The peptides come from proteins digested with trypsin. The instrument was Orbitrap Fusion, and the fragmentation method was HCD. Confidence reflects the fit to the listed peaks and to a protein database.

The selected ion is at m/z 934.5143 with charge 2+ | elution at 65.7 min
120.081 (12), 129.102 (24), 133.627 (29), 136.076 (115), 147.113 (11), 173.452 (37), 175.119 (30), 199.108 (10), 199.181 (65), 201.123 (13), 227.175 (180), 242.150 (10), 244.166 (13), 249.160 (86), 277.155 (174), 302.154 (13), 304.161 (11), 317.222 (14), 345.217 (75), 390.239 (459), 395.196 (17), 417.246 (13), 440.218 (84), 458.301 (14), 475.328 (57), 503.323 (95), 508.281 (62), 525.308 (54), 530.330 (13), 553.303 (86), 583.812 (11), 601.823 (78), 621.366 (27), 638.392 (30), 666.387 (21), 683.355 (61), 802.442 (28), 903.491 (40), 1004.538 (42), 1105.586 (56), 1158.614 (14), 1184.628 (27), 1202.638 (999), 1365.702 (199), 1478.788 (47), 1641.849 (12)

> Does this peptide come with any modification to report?
The answer is no.

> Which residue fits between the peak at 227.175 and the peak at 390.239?
The gap comes to 163.064. The residue that fits is tyrosine (Y), residue mass 163.063.

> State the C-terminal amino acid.
R, arginine.

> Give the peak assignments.
y1 +R 175.119; y2 +E 304.161; y3 +I 417.246; y4 +L 530.330; y7 +SNA 802.442; y8 +T 903.491; y9 +T 1004.538; y10 +T 1105.586; y11 +P 1202.638; y11^2+ 601.823; y12 +Y 1365.702; y12^2+ 683.355; y13 +L 1478.788; y14 +Y 1641.849; b2 +IL 227.175; b3 +Y 390.239; b4 +L 503.323; b5 +Y 666.387; y11-H2O 1184.628; a2 199.181; a4 475.328; a5 638.392; int PT 199.108; int LY-CO 249.160; int LY 277.155; int YLY 440.218; int LYLY 553.303; imm Y 136.076

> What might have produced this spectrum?
ILYLYPTTTSNALIER
Match probability: 0.99
Close rivals: none in contention

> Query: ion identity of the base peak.
Peak m/z 1202.638 -> y11: the last 11 residues (PTTTSNALIER), charge 1+.

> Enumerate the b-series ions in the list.
b2, b3, b4 and b5.

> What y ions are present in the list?
y1, y2, y3, y4, y7, y8, y9, y10, y11, y12, y13 and y14.

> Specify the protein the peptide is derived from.
Ribosomal protein uS12 methylthiotransferase RimO (rimO, A0A2D3W693, Sulfurospirillum cavolei), residues 222 to 237 (other genes whose proteins hold it: 1).